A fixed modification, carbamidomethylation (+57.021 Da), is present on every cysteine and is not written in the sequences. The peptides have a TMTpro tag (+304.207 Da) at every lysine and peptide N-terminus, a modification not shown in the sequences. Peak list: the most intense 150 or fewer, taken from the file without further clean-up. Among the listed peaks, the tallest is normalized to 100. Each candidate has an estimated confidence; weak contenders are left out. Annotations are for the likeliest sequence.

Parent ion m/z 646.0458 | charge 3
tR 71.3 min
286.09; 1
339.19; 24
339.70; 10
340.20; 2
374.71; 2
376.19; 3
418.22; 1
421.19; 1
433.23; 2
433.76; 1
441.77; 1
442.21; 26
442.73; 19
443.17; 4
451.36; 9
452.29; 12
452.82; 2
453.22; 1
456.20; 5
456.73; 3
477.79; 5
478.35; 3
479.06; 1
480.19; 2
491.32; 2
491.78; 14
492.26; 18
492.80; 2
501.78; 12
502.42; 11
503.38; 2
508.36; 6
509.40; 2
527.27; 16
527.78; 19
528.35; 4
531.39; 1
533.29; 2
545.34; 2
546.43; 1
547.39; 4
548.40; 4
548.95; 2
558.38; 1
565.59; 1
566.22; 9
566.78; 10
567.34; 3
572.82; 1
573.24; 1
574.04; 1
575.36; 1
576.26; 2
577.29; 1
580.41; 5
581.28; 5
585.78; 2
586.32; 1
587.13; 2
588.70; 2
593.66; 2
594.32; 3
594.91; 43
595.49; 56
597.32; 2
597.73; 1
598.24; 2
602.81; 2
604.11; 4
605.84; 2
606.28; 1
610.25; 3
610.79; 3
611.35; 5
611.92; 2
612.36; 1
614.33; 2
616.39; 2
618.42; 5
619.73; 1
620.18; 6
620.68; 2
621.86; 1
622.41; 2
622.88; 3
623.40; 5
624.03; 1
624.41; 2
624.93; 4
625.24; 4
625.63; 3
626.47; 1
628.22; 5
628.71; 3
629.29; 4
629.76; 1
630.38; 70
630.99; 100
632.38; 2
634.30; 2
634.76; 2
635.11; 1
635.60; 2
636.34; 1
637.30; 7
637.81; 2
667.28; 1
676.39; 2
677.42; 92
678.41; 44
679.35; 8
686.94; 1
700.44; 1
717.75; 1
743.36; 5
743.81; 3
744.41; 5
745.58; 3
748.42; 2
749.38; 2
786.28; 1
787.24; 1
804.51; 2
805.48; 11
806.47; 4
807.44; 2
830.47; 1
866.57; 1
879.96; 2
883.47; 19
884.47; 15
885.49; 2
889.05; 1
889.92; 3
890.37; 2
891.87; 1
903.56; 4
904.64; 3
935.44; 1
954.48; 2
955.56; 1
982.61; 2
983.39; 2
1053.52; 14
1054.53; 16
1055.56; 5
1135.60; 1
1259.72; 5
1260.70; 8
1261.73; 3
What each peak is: 339.19 = y3(2+), 451.36 = y1, 452.29 = b6(2+), 501.78 = b7(2+), 566.22 = b8(2+), 580.41 = y2, 594.91 = b9(2+), 630.38 = b10(2+), 677.42 = y3, 678.41 = y3+i, 804.51 = b5, 805.48 = y5, 806.47 = y5+i, 903.56 = b6, 1259.72 = b10
Leading candidate: GEITVVVEGAPEK [0.90]
Calculated monoisotopic mass: 1935.1174 Da
Mass error: -0.9 ppm
Intensity explained: 35%
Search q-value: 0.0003
Source protein: Ribosomal RNA small subunit methyltransferase I (rsmI, A0A291Q9S1)
Position in protein: 222-234
Organism: Streptomyces formicae
Measured neutral mass: 1935.116 Da
Order not shown by the fragments: G1-V5

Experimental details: Organism: Streptomyces formicae. The sample: material: whole-cell biomass; medium: SFM agar; time: 5 days growth. Peptides were generated by digestion with trypsin. The spectra come from Orbitrap Eclipse, and fragmentation was by CID. Low-resolution MS/MS; allow 0.5 m/z on fragment masses.